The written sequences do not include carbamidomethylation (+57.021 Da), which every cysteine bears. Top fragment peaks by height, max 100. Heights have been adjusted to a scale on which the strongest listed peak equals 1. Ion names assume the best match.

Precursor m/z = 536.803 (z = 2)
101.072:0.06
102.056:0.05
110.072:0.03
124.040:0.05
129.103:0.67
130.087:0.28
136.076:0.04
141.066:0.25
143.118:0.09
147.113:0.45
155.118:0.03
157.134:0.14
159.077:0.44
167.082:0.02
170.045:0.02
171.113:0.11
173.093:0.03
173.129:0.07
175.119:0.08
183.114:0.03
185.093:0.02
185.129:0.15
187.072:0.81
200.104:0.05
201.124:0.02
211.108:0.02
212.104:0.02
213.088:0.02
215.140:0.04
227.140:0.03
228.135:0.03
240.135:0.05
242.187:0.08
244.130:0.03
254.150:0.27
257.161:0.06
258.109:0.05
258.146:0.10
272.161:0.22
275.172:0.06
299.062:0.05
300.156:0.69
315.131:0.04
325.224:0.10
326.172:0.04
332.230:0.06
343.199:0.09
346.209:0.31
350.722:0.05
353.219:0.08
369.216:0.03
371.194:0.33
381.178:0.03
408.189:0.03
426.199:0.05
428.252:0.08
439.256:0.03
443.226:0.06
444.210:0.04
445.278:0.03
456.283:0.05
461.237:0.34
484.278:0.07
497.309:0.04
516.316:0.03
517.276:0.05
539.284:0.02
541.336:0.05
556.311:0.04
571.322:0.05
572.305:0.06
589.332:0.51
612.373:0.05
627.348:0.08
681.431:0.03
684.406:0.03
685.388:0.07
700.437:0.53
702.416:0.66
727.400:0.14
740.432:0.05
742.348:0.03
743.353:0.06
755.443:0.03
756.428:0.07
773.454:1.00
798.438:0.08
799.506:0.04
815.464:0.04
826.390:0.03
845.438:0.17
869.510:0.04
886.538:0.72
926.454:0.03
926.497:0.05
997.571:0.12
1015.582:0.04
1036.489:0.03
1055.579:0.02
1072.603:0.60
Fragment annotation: 147.113 [y1 +K]; 275.172 [y2 +Q]; 346.209 [y3 +A]; 461.237 [y4 +D]; 589.332 [y5 +K]; 702.416 [y6 +L]; 773.454 [y7 +A]; 886.538 [y8 +L]; 1015.582 [y9 +E]; 187.072 [b2 +GE]; 300.156 [b3 +L]; 371.194 [b4 +A]; 484.278 [b5 +L]; 612.373 [b6 +K]; 727.400 [b7 +D]; 798.438 [b8 +A]; 926.497 [b9 +Q]; 129.103 [y1-H2O]; 130.087 [y1-NH3]; 257.161 [y2-H2O]; 258.146 [y2-NH3]; 443.226 [y4-H2O]; 444.210 [y4-NH3]; 571.322 [y5-H2O]; 572.305 [y5-NH3]; 684.406 [y6-H2O]; 685.388 [y6-NH3]; 343.199 [y6-NH3++]; 755.443 [y7-H2O]; 756.428 [y7-NH3]; 869.510 [y8-NH3]; 997.571 [y9-H2O]; 159.077 [a2]; 272.161 [a3]; 456.283 [a5]; 1072.603 [precursor]; 157.134 [int LA-CO]; 185.129 [int LA]; 200.104 [int AQ]; 242.187 [int LK]; 244.130 [int KD]; 315.131 [int DAQ]; 428.252 [int ALKD]; 101.072 [Q immonium]; 102.056 [E immonium]
Rank 1: GELALKDAQK, 99%
Modified residues: none | Elemental formula: C46H81N13O16 | Intensity explained: 75% | Bond coverage: 9 of 9 | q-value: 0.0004

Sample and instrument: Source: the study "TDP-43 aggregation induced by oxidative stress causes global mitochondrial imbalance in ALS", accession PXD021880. In terms of species, the sample is from Mus musculus. Digestion was done with trypsin. Instrument | Q Exactive HF. Fragment m/z values are singly charged equivalents where a charge could be assigned, and as recorded otherwise.